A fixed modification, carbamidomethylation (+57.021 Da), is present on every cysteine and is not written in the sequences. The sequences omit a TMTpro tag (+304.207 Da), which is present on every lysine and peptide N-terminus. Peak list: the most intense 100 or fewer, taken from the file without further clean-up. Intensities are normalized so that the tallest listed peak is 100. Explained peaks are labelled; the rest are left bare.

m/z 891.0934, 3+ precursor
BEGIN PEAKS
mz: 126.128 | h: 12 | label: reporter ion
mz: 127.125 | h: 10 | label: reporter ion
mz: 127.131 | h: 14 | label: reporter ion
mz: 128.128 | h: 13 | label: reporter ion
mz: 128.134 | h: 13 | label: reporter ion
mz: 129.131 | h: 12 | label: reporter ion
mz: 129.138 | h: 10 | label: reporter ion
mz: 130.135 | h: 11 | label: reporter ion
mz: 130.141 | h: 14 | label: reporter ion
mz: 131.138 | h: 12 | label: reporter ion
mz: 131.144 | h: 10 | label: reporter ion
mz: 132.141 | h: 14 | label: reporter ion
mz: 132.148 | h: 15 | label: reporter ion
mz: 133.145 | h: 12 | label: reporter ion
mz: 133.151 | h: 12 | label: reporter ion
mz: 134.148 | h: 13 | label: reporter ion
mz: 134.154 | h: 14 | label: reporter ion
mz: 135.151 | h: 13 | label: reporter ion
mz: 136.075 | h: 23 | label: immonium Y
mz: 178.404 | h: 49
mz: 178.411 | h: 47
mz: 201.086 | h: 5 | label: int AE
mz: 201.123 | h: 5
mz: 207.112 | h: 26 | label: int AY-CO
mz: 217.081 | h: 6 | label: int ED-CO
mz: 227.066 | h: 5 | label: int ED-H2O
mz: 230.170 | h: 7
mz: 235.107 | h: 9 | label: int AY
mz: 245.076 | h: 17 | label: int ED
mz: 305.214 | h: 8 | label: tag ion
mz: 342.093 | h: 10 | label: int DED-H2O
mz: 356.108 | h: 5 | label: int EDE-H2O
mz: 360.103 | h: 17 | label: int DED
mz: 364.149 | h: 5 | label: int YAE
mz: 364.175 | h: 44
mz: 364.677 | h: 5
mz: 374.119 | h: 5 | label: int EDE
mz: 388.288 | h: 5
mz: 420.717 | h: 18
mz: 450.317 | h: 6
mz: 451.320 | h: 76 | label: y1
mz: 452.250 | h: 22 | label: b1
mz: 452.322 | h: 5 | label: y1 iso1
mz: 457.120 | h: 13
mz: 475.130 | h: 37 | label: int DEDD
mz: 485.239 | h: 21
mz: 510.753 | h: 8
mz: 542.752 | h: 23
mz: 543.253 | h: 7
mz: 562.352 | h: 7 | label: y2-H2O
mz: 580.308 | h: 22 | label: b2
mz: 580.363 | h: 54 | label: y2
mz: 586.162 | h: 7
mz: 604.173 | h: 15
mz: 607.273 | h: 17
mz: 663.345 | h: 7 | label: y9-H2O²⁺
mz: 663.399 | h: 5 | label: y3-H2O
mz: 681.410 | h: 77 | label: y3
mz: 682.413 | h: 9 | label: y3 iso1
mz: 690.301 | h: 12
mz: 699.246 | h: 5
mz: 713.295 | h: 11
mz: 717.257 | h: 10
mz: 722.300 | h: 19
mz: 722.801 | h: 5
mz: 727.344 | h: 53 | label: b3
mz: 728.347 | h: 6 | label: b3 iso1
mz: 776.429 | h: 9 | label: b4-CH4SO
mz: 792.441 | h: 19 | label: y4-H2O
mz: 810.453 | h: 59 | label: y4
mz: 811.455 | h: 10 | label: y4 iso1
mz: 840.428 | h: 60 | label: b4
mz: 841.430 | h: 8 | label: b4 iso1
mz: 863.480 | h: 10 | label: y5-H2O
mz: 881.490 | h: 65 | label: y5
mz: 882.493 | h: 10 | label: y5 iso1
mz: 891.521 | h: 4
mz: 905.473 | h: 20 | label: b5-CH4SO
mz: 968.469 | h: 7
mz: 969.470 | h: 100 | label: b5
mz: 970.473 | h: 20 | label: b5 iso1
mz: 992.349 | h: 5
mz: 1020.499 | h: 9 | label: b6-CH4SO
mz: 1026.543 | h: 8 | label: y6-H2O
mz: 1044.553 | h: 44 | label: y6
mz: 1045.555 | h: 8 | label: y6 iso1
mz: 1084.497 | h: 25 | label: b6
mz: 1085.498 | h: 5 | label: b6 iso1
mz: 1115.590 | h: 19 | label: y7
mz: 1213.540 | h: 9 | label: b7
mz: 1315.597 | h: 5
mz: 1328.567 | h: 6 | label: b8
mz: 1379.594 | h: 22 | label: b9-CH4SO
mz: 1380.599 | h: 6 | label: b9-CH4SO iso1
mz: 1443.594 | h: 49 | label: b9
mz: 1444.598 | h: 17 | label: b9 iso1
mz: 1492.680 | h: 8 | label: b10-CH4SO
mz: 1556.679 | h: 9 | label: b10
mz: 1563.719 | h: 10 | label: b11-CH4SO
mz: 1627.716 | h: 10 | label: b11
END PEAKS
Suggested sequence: M(ox)QM(ox)LEDEDDLAYAETEK - very strong
Modifications: oxidation on M1 and oxidation on M3
Formula: C100[13C]14H181N21[15N]4O43S2
Calculated monoisotopic mass: 2670.2538 Da
Intensity explained: 79%
Neutral mass: 2670.258 Da
Stretches of unproven order: none

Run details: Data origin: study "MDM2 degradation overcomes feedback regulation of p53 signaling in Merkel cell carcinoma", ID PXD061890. This sample is of Homo sapiens origin. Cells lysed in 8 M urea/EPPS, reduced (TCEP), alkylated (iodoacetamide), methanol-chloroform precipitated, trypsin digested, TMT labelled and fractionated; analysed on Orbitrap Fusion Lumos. The sample was digested using trypsin. The peptide ions were fragmented by HCD; the mass spectrometer was Orbitrap Fusion Lumos.